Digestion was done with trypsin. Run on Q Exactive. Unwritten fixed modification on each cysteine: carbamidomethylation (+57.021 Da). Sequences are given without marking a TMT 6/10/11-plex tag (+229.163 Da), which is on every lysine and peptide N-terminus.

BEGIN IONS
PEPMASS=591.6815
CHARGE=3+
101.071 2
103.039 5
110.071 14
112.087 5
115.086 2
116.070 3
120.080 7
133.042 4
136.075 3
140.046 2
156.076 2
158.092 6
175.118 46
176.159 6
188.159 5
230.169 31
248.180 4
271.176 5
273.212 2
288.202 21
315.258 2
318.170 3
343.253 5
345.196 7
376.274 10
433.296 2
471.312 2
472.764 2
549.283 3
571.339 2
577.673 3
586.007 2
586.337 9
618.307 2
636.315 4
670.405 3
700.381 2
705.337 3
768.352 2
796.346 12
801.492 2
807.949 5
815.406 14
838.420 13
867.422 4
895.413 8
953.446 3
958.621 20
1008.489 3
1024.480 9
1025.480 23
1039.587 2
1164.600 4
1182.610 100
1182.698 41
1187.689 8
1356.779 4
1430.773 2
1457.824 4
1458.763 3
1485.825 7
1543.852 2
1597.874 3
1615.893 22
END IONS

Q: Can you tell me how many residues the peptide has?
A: The peptide is 11 residues long.

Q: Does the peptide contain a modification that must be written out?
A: No modifications to list.

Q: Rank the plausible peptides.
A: LQDNDIAKEIR, very high, 99%

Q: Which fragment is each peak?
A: y1 = 175.118 | whole tag = 230.169 | y2 = 288.202 | y6 = 958.621 | b5 = 815.406 | b3 = 586.337 | y8 = 1187.689 | b9 = 1485.825 | y1-17 = 158.092 | b1 = 343.253 | immonium R-17 = 112.087 | y2-17 = 271.176 | a9 = 1457.824 | b8 = 1356.779 | b2 = 471.312 | y10 = 1430.773 | b4 = 700.381 | immonium Q = 101.071 | a1 = 315.258 | p-17^3 = 586.007